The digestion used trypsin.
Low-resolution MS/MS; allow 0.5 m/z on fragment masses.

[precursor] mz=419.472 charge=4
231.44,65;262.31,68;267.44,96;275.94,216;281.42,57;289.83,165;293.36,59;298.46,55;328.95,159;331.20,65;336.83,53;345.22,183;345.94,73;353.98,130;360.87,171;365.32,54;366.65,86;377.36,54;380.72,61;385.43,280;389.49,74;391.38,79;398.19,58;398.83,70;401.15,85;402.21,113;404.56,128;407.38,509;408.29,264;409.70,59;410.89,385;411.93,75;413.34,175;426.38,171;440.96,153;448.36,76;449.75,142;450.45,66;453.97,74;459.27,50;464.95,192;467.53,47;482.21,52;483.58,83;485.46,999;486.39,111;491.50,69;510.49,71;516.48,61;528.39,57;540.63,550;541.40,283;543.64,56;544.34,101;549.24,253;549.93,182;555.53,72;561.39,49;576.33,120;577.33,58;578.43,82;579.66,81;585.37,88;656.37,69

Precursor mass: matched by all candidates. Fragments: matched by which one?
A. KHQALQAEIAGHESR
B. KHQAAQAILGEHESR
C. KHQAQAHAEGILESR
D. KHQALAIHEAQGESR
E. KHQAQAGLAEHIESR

A
Number of matched b and y ions: 21 for A, 8 for B, 10 for C, 14 for D and 10 for E.

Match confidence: firm, 99%
Fragment matches:
289.83: b5^2
353.98: b6^2
385.43: y7^2
449.75: y8^2
485.46: y9^2
528.39: y4
549.24: y10^2
578.43: b5
585.37: y5
656.37: y6